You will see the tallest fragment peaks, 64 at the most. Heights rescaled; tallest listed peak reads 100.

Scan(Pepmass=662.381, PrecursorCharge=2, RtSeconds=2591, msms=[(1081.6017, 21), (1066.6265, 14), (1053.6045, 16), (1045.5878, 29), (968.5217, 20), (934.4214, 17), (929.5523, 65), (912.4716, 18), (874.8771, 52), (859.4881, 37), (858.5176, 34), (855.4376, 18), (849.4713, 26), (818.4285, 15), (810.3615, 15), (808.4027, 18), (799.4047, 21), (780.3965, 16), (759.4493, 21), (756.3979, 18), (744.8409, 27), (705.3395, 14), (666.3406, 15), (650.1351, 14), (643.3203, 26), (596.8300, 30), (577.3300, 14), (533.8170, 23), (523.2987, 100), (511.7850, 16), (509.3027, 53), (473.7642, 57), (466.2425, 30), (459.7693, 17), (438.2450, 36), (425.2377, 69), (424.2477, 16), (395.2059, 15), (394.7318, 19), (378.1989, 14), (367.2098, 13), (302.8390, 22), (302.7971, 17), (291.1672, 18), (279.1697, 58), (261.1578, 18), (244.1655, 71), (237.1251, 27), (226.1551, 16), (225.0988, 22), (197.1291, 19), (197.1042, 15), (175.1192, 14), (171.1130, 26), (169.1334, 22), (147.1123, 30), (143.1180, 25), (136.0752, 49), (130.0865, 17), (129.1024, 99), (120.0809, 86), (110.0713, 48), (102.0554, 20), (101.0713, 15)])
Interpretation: VASHAVRQPVFL (confidence 0.99)
Elemental formula: C61H98N18O15; Bond coverage: 9 of 11; Taxon: Mus musculus; Precursor neutral mass: 1322.747 Da; Termini: one end was not made by the enzyme; Residues whose order the peaks leave open: V1-A2, R7-Q8
Peak labels: imm. Q (101.0713) | imm. H (110.0713) | imm. F (120.0809) | a2 (143.1180) | int(PV-CO) (169.1334) | b2 (171.1130) | int(SH-CO) (197.1042) | int(PV) (197.1291) | int(SH) (225.0988) | y2-H2O (261.1578) | y2 (279.1697) | a4 (367.2098) | b4 (395.2059) | b8 2+ (425.2377) | a5 (438.2450) | b5 (466.2425) | b9 2+ (473.7642) | b10 2+ (523.2987) | y9 2+ (533.8170) | y10 2+ (577.3300) | b11 2+ (596.8300) | y6 (759.4493) | b8 (849.4713) | y7 (858.5176) | y8 (929.5523) | b10 (1045.5878) | y9 (1066.6265)

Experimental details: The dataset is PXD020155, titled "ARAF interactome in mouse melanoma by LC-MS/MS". The sample analysed here came from Mus musculus. Experimental condition: strain: NRAS-mutated mouse melanoma cells; material: cultured melanoma cells; medium: HAM F-12 with 10% fetal bovine serum; extract: anti-ARAF immunoprecipitation, on-bead tryptic digest. Peptides were generated by digestion with trypsin. Mass spectrometer: Q Exactive HF-X. Fragmentation method: HCD.